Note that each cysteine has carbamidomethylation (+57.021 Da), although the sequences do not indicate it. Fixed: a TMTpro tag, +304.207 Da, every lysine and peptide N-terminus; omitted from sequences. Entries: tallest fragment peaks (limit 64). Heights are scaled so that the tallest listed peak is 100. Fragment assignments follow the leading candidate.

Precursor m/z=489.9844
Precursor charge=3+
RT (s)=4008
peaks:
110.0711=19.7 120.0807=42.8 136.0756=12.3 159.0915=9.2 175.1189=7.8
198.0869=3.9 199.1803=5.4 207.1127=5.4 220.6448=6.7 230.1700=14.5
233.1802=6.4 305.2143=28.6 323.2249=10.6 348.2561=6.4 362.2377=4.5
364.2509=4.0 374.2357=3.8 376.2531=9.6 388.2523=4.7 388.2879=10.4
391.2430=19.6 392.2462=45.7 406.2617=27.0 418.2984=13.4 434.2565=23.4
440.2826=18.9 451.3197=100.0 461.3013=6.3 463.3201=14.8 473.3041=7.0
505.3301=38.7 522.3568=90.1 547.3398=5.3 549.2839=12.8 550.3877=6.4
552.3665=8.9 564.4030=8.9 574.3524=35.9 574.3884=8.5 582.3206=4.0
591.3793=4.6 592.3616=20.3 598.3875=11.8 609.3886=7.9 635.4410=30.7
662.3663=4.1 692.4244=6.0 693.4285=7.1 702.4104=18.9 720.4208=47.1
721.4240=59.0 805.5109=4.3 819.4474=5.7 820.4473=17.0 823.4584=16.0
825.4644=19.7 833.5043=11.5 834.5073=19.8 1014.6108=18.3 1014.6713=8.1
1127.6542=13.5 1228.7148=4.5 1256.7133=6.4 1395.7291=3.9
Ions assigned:
305.2143 → whole tag
406.2617 → b1
451.3197 → y1
473.3041 → y6-H2O 2+
505.3301 → b2
522.3568 → y2
574.3524 → b3-H2O
592.3616 → b3
635.4410 → y3
692.4244 → a4
702.4104 → b4-H2O
720.4208 → b4
805.5109 → a5
833.5043 → b5
Candidate peptides:
1. TVSQLLAK (prob. 99%)
Modified residues: only the fixed ones
Share of listed intensity explained: 43%
Bonds covered: 7 of 7
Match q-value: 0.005
Precursor neutral mass: 1466.931 Da

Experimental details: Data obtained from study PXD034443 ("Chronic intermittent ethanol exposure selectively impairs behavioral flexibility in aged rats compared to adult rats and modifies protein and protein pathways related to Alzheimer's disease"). The sample was sourced from Rattus norvegicus. Sample conditions: material: hippocampus; time: young adult (8 weeks old at start); tmt mix: ethanol gavage and water gavage rats; fraction: 18. The proteins underwent trypsin digestion. The instrument was Q Exactive HF.